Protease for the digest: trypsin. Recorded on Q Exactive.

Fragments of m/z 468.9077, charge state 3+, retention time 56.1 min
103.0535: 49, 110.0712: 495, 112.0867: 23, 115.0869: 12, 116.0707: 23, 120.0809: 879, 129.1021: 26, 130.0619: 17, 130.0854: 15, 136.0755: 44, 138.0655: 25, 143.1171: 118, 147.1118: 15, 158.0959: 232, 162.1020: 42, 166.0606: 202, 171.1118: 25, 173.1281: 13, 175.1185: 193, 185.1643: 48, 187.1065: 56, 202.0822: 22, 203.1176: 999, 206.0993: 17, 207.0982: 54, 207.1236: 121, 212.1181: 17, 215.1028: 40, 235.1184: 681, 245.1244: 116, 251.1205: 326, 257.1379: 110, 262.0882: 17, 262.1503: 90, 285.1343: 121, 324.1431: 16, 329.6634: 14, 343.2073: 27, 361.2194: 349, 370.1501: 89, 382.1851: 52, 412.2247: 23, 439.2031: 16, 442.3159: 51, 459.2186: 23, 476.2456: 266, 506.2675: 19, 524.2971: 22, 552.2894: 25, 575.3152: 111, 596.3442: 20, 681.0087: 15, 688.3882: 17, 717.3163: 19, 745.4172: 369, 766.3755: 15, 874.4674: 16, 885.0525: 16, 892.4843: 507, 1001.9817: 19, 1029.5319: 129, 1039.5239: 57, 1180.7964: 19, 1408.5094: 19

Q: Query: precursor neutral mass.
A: In daltons, 1403.701, from (m/z − 1.00728) × 3.

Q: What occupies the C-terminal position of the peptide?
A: R, that is, arginine.

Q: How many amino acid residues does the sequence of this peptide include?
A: Residue count: 12.

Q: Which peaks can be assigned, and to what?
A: 110.07 [Imm-H], 112.09 [Imm-R-NH3], 120.08 [Imm-F], 143.12 [internal GI-CO], 171.11 [internal GI], 175.12 [y1], 187.11 [internal VS], 207.12 [internal PH-CO], 215.10 [internal VD], 235.12 [internal PH], 245.12 [y2-NH3], 251.12 [a2], 257.14 [internal HF-CO], 262.15 [y2], 285.13 [internal HF], 343.21 [y3-H2O], 361.22 [y3], 382.19 [internal PHF], 459.22 [y4-NH3], 476.25 [y4], 506.27 [y9-H2O++], 552.29 [internal PHFGI], 575.32 [y5], 688.39 [y6], 717.32 [b6], 745.42 [y7], 874.47 [y8-H2O], 892.48 [y8], 1029.53 [y9]

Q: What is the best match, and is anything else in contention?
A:
* FMPHFGIVDVSR (99%)

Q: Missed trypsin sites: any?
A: Zero missed sites.

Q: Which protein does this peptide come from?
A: Metallo-beta-lactamase domain-containing protein (HMPREF9195_00143, A0AA87NWC9, Treponema medium), residues 112 to 123.